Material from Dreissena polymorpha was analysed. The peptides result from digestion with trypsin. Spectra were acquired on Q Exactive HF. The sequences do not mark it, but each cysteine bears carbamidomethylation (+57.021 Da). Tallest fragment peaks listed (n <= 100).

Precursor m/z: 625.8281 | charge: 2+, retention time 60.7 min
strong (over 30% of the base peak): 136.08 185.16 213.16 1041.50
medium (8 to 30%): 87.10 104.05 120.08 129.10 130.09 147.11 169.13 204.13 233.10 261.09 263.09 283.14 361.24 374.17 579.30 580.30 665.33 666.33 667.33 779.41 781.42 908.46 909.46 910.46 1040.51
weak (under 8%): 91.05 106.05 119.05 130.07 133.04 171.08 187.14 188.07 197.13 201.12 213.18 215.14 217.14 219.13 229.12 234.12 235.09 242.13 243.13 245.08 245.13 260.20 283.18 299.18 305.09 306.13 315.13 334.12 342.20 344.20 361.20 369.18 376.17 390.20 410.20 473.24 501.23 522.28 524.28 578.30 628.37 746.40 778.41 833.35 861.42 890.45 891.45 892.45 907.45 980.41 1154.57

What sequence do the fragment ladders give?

The precursor ion (m/z 625.8281, charge 2+) has a neutral mass of 1249.642 Da.

y series, read from the C-terminus, starting from water plus a proton (19.018):
y1 147.11: +128.09 = K
y2 260.20: +113.09 = L/I
y3 361.24: +101.04 = T
y5 578.30: +217.06 = possibly C(+57.02) + G (order not shown)
y6 665.33: +87.03 = S
y7 778.41: +113.08 = L/I
y8 907.45: +129.04 = E
The whole peptide (MH+) lies 343.20 above the last y ion, matching an unassigned stretch

With a proton (1.007) as the starting point, the b ladder from the N-terminus reads:
b2 213.16: +212.15 = possibly L/I + V (order not shown)
b3 344.20: +131.04 = M
b4 473.24: +129.04 = E

Combined: [212.15]MELS[217.06]TLK. These steps give only the mass of each gap. Read L as L or I.

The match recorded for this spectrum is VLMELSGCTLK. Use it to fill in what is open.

VL accounts for the 212.15 gap (calc. 212.152).
GC(cam) accounts for the 217.06 gap (calc. 217.052).
The peptide's calculated mass is 1249.641 Da.

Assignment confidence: 0.99
Fragment matches: 104.05 imm(M) | 129.10 y1-H2O | 130.09 y1-NH3 | 133.04 imm(C(cam)) | 147.11 y1 | 185.16 a2 | 213.16 b2 | 260.20 y2 | 305.09 internal-SGC | 344.20 b3 | 361.24 y3 | 374.17 internal-LME | 473.24 b4 | 578.30 y5 | 665.33 y6 | 778.41 y7 | 907.45 y8